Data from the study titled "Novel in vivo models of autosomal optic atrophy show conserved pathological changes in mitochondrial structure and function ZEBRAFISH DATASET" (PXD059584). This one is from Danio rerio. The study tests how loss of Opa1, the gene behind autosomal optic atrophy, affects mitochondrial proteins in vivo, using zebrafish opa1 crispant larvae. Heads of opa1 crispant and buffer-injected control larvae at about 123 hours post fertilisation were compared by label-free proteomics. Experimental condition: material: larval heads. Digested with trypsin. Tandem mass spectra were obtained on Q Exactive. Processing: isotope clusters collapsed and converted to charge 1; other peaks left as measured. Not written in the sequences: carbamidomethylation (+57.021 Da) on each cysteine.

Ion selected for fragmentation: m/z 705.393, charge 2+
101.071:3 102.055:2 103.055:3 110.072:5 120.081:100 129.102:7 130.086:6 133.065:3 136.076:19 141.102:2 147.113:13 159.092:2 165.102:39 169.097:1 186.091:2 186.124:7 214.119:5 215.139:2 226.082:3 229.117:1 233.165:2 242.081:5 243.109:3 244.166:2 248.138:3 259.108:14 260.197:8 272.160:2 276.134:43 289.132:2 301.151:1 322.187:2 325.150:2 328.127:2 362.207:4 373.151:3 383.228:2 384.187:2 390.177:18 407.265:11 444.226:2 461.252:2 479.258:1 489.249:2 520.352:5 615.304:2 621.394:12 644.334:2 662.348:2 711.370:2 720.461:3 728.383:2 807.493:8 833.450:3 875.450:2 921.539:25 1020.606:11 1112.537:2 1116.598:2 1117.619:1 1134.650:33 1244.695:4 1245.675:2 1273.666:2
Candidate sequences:
1) FQNVNSVTLFIK | 0.99
Cleavages seen: 10 of 11
From protein: Thioredoxin-like 1 (txnl1, F6NTA0)
Location: 238-249
Species: Danio rerio
Observed mass: 1408.771 Da
Residues the ladder does not order: F1-Q2
Fragment ions:
101.071 3 imm(Q)
102.055 2 unassigned
103.055 3 unassigned
110.072 5 unassigned
120.081 100 imm(F)
129.102 7 y1-H2O
130.086 6 y1-NH3
133.065 3 unassigned
136.076 19 unassigned
141.102 2 unassigned
147.113 13 y1
159.092 2 unassigned
165.102 39 unassigned
169.097 1 unassigned
186.091 2 unassigned
186.124 7 internal NV-CO
214.119 5 internal NV
215.139 2 internal TL
226.082 3 unassigned
229.117 1 unassigned
233.165 2 unassigned
242.081 5 unassigned
243.109 3 internal QN
244.166 2 unassigned
248.138 3 a2
259.108 14 b2-NH3
260.197 8 y2
272.160 2 unassigned
276.134 43 b2
289.132 2 unassigned
301.151 1 internal VNS
322.187 2 unassigned
325.150 2 unassigned
328.127 2 unassigned
362.207 4 internal TLF
373.151 3 b3-NH3
383.228 2 unassigned
384.187 2 unassigned
390.177 18 b3
407.265 11 y3
444.226 2 unassigned
461.252 2 a4
479.258 1 unassigned
489.249 2 b4
520.352 5 y4
615.304 2 unassigned
621.394 12 y5
644.334 2 unassigned
662.348 2 unassigned
711.370 2 unassigned
720.461 3 y6
728.383 2 unassigned
807.493 8 y7
833.450 3 unassigned
875.450 2 unassigned
921.539 25 y8
1020.606 11 y9
1112.537 2 unassigned
1116.598 2 unassigned
1117.619 1 y10-NH3
1134.650 33 y10
1244.695 4 y11-H2O
1245.675 2 unassigned
1273.666 2 unassigned